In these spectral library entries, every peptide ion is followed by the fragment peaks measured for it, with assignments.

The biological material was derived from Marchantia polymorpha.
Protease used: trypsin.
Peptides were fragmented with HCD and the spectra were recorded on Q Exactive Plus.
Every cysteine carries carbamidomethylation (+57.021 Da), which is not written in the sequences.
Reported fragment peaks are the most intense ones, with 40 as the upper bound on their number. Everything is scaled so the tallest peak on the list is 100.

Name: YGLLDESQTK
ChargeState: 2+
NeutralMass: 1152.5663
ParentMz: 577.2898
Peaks
m/z: 101.071; intensity: 4; ion: Imm-Q
m/z: 119.049; intensity: 3
m/z: 120.081; intensity: 4
m/z: 129.102; intensity: 8; ion: y(1)-H2O
m/z: 130.086; intensity: 3; ion: y(1)-NH3
m/z: 136.075; intensity: 100; ion: Imm-Y
m/z: 142.109; intensity: 3
m/z: 143.117; intensity: 6; ion: GL-CO internal
m/z: 147.113; intensity: 9; ion: y(1)
m/z: 148.076; intensity: 4
m/z: 171.112; intensity: 3; ion: GL internal
m/z: 175.119; intensity: 9
m/z: 193.096; intensity: 12; ion: a(2)
m/z: 199.180; intensity: 13; ion: LL-CO internal
m/z: 201.123; intensity: 3; ion: LD-CO internal
m/z: 221.092; intensity: 56; ion: b(2)
m/z: 227.176; intensity: 6; ion: LL internal
m/z: 229.118; intensity: 4; ion: LD internal
m/z: 245.077; intensity: 3; ion: DE internal
m/z: 248.160; intensity: 13; ion: y(2)
m/z: 289.154; intensity: 9
m/z: 306.180; intensity: 3; ion: a(3)
m/z: 334.176; intensity: 39; ion: b(3)
m/z: 355.069; intensity: 9
m/z: 359.193; intensity: 3; ion: y(3)-NH3
m/z: 376.219; intensity: 5; ion: y(3)
m/z: 419.264; intensity: 6
m/z: 463.250; intensity: 19; ion: y(4)
m/z: 555.246; intensity: 3
m/z: 568.282; intensity: 3; ion: precursor-H2O^2
m/z: 568.780; intensity: 7; ion: precursor-NH3^2
m/z: 574.282; intensity: 4; ion: y(5)-H2O
m/z: 592.293; intensity: 26; ion: y(5)
m/z: 689.308; intensity: 4; ion: y(6)-H2O
m/z: 690.300; intensity: 4
m/z: 707.319; intensity: 81; ion: y(6)
m/z: 802.394; intensity: 4; ion: y(7)-H2O
m/z: 820.403; intensity: 76; ion: y(7)
m/z: 933.484; intensity: 18; ion: y(8)
m/z: 990.507; intensity: 44; ion: y(9)
Match confidence: 0.99

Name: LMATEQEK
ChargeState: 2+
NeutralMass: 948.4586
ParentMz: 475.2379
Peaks
m/z: 102.055; intensity: 52; ion: Imm-E
m/z: 117.066; intensity: 35
m/z: 128.071; intensity: 13
m/z: 129.066; intensity: 13
m/z: 129.102; intensity: 63; ion: y(1)-H2O
m/z: 130.065; intensity: 11
m/z: 130.086; intensity: 32; ion: y(1)-NH3
m/z: 131.081; intensity: 18
m/z: 136.075; intensity: 11
m/z: 145.061; intensity: 61
m/z: 147.112; intensity: 51; ion: y(1)
m/z: 159.076; intensity: 20
m/z: 159.113; intensity: 12
m/z: 169.133; intensity: 99
m/z: 173.128; intensity: 14
m/z: 175.119; intensity: 68
m/z: 187.071; intensity: 18
m/z: 187.107; intensity: 13
m/z: 200.139; intensity: 11
m/z: 201.123; intensity: 11
m/z: 215.138; intensity: 17
m/z: 217.137; intensity: 83; ion: a(2)
m/z: 218.151; intensity: 21
m/z: 234.145; intensity: 12
m/z: 243.134; intensity: 11
m/z: 244.093; intensity: 12
m/z: 245.132; intensity: 22; ion: b(2)
m/z: 272.135; intensity: 44
m/z: 274.103; intensity: 20
m/z: 289.162; intensity: 11
m/z: 305.181; intensity: 25
m/z: 431.262; intensity: 13
m/z: 457.253; intensity: 17
m/z: 458.240; intensity: 27
m/z: 529.234; intensity: 15
m/z: 626.289; intensity: 14
m/z: 634.303; intensity: 20; ion: y(5)
m/z: 705.340; intensity: 100; ion: y(6)
m/z: 706.334; intensity: 25
m/z: 836.378; intensity: 37; ion: y(7)
Match confidence: 0.99

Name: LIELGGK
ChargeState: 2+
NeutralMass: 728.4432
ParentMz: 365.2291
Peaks
m/z: 101.071; intensity: 4
m/z: 120.081; intensity: 8
m/z: 129.102; intensity: 39; ion: y(1)-H2O
m/z: 130.086; intensity: 31; ion: y(1)-NH3
m/z: 136.076; intensity: 14
m/z: 147.113; intensity: 56; ion: y(1)
m/z: 157.133; intensity: 9
m/z: 159.091; intensity: 5
m/z: 175.118; intensity: 5
m/z: 186.123; intensity: 9; ion: y(2)-H2O
m/z: 197.129; intensity: 23
m/z: 199.180; intensity: 100; ion: a(2)
m/z: 200.139; intensity: 7
m/z: 201.123; intensity: 7
m/z: 204.134; intensity: 17; ion: y(2)
m/z: 209.117; intensity: 4
m/z: 215.138; intensity: 8; ion: IE-CO internal
m/z: 218.149; intensity: 5
m/z: 225.124; intensity: 10; ion: IE-H2O internal
m/z: 227.174; intensity: 15; ion: b(2)
m/z: 228.134; intensity: 9; ion: LGG internal
m/z: 243.135; intensity: 8; ion: IE internal
m/z: 260.197; intensity: 14
m/z: 261.155; intensity: 48; ion: y(3)
m/z: 338.181; intensity: 9
m/z: 339.164; intensity: 15
m/z: 341.217; intensity: 4
m/z: 355.731; intensity: 11
m/z: 356.228; intensity: 8; ion: y(4)-H2O
m/z: 360.223; intensity: 4
m/z: 374.239; intensity: 26; ion: y(4)
m/z: 424.256; intensity: 7
m/z: 451.266; intensity: 12
m/z: 452.258; intensity: 4
m/z: 485.271; intensity: 36; ion: y(5)-H2O
m/z: 487.324; intensity: 5
m/z: 503.281; intensity: 78; ion: y(5)
m/z: 516.314; intensity: 4
m/z: 546.301; intensity: 7
m/z: 616.365; intensity: 36; ion: y(6)
Match confidence: 0.99

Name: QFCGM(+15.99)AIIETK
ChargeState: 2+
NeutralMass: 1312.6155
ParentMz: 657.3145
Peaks
m/z: 101.071; intensity: 14; ion: a(1)
m/z: 120.081; intensity: 21; ion: Imm-F
m/z: 129.102; intensity: 32; ion: y(1)-H2O
m/z: 130.086; intensity: 17; ion: y(1)-NH3
m/z: 133.043; intensity: 60; ion: Imm-C(cam)
m/z: 143.118; intensity: 37
m/z: 147.113; intensity: 42; ion: y(1)
m/z: 171.113; intensity: 26
m/z: 230.128; intensity: 17
m/z: 230.150; intensity: 15; ion: y(2)-H2O
m/z: 231.113; intensity: 55
m/z: 248.138; intensity: 51; ion: a(2)
m/z: 248.160; intensity: 86; ion: y(2)
m/z: 258.124; intensity: 12; ion: b(2)-H2O
m/z: 259.108; intensity: 16; ion: b(2)-NH3
m/z: 276.134; intensity: 22; ion: b(2)
m/z: 300.155; intensity: 15
m/z: 328.128; intensity: 13
m/z: 359.192; intensity: 47; ion: y(3)-H2O
m/z: 371.194; intensity: 15
m/z: 377.203; intensity: 41; ion: y(3)
m/z: 385.150; intensity: 22
m/z: 419.141; intensity: 21; ion: b(3)-NH3
m/z: 476.160; intensity: 35; ion: b(4)-NH3
m/z: 490.287; intensity: 61; ion: y(4)
m/z: 519.752; intensity: 20; ion: y(9)^2
m/z: 603.376; intensity: 22; ion: y(5)
m/z: 616.311; intensity: 67
m/z: 623.196; intensity: 40; ion: b(5)-NH3
m/z: 648.310; intensity: 100; ion: precursor-H2O^2
m/z: 674.408; intensity: 43; ion: y(6)
m/z: 694.232; intensity: 25; ion: b(6)-NH3
m/z: 716.396; intensity: 24
m/z: 806.329; intensity: 17; ion: b(7)-H2O
m/z: 814.466; intensity: 31; ion: y(8)-CH4SO
m/z: 827.430; intensity: 14
m/z: 878.465; intensity: 49; ion: y(8)
m/z: 974.497; intensity: 30; ion: y(9)-CH4SO
m/z: 1038.495; intensity: 39; ion: y(9)
m/z: 1048.457; intensity: 16; ion: b(9)-H2O
Match confidence: 0.99

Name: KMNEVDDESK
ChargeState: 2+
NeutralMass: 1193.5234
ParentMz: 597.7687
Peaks
m/z: 101.108; intensity: 11; ion: a(1)
m/z: 103.063; intensity: 7
m/z: 104.053; intensity: 14; ion: Imm-M
m/z: 129.102; intensity: 100; ion: y(1)-H2O
m/z: 130.086; intensity: 8; ion: y(1)-NH3
m/z: 144.085; intensity: 7
m/z: 147.113; intensity: 26; ion: y(1)
m/z: 175.119; intensity: 16
m/z: 207.735; intensity: 7
m/z: 218.150; intensity: 8
m/z: 234.144; intensity: 32; ion: y(2)
m/z: 246.091; intensity: 8; ion: MN internal
m/z: 266.881; intensity: 8
m/z: 311.283; intensity: 8
m/z: 313.185; intensity: 12
m/z: 329.440; intensity: 7
m/z: 348.720; intensity: 6
m/z: 356.067; intensity: 7
m/z: 357.068; intensity: 9
m/z: 363.186; intensity: 7; ion: y(3)
m/z: 474.905; intensity: 8
m/z: 475.422; intensity: 9
m/z: 478.215; intensity: 8; ion: y(4)
m/z: 580.260; intensity: 10
m/z: 589.255; intensity: 17; ion: precursor-NH3^2
m/z: 649.118; intensity: 7
m/z: 683.541; intensity: 8
m/z: 689.019; intensity: 7
m/z: 692.307; intensity: 13; ion: y(6)
m/z: 821.342; intensity: 8; ion: y(7)
m/z: 935.399; intensity: 35; ion: y(8)
m/z: 936.382; intensity: 9
m/z: 1063.474; intensity: 9
m/z: 1066.424; intensity: 28; ion: y(9)
m/z: 1067.444; intensity: 10
m/z: 1068.035; intensity: 8
m/z: 1135.017; intensity: 7
Match confidence: 0.99